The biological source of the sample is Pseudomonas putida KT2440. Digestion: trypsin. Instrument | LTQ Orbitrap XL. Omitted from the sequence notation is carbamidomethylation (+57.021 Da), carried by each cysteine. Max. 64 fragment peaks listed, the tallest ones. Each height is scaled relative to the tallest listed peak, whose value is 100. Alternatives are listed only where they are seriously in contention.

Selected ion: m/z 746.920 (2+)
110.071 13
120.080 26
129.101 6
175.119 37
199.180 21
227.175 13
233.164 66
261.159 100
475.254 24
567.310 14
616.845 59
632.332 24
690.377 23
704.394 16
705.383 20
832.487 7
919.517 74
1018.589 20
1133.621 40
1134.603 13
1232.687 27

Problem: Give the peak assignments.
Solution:
| m/z | ion |
|---|---|
| 120.080 | Imm-F |
| 175.119 | y1 |
| 233.164 | a2 |
| 261.159 | b2 |
| 475.254 | b4 |
| 567.310 | y10 2+ |
| 616.845 | y11 2+ |
| 690.377 | y12 2+ |
| 704.394 | y6 |
| 832.487 | y7 |
| 919.517 | y8 |
| 1018.589 | y9 |
| 1133.621 | y10 |
| 1232.687 | y11 |

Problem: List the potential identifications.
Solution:
- LFVDVSKETVTVR - 0.99

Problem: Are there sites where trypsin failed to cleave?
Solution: 1 (after K7).

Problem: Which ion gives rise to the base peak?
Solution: At m/z 261.159: b2, corresponding to the first 2 residues (LF), charge 1+.